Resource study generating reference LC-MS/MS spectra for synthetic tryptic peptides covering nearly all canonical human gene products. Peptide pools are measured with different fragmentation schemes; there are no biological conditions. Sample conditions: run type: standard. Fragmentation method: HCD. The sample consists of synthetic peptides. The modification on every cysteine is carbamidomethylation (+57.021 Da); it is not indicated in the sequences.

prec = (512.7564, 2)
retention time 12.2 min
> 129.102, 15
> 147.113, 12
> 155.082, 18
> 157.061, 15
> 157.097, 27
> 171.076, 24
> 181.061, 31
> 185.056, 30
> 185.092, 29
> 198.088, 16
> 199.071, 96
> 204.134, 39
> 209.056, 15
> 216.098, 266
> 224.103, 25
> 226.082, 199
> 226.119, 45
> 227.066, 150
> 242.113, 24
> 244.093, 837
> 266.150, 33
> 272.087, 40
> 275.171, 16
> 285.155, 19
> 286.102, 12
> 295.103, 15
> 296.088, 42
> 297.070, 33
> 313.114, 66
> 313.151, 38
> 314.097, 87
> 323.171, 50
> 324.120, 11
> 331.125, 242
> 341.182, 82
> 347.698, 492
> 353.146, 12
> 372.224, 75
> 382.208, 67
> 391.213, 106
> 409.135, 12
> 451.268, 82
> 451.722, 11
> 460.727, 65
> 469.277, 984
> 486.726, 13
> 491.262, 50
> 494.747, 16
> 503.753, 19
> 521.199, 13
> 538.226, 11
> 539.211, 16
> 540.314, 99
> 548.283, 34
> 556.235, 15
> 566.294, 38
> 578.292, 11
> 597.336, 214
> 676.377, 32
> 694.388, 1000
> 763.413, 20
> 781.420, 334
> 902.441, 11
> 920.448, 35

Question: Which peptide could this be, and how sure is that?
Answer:
#1 NESPGAPPAGK - 99%

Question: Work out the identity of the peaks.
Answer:
mz,ion
147.113,y1
204.134,y2
275.171,y3
372.224,y4
469.277,y5
540.314,y6
597.336,y7
694.388,y8
347.698,y8++
781.420,y9
391.213,y9++
244.093,b2
331.125,b3
556.235,b6
129.102,y1-H2O
763.413,y9-H2O
382.208,y9-H2O++
226.082,b2-H2O
227.066,b2-NH3
313.114,b3-H2O
314.097,b3-NH3
538.226,b6-H2O
539.211,b6-NH3
216.098,a2
503.753,prec-H2O++
155.082,int. PG
157.097,int. SP-CO
185.092,int. SP
224.103,int. SPG-H2O
226.119,int. PGA
242.113,int. SPG
266.150,int. APP
313.151,int. SPGA
323.171,int. PGAP
491.262,int. PGAPPA